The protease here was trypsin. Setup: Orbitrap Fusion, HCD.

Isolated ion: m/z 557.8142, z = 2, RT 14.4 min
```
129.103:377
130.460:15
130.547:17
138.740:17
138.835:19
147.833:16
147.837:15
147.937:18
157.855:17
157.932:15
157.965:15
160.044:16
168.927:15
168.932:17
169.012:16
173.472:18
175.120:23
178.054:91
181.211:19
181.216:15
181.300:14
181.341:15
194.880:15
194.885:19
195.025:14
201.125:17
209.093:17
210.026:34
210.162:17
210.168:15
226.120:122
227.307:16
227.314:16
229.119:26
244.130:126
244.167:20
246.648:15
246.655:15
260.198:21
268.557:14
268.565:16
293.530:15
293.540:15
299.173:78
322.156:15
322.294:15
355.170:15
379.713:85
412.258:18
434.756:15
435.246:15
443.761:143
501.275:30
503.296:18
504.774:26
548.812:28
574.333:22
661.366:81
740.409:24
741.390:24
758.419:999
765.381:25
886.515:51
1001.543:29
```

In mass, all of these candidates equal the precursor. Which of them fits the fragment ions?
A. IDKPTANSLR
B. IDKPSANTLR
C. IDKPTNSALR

IDKPSANTLR, candidate B.

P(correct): 0.99
Peak assignments:
175.120,y1
201.125,a2
229.119,b2
244.130,internal-DK
379.713,y7++
434.756,y8-H2O++
435.246,y8-NH3++
443.761,y8++
501.275,y9++
503.296,y4
548.812,prec-H2O++
574.333,y5
661.366,y6
740.409,y7-H2O
741.390,y7-NH3
758.419,y7
886.515,y8
1001.543,y9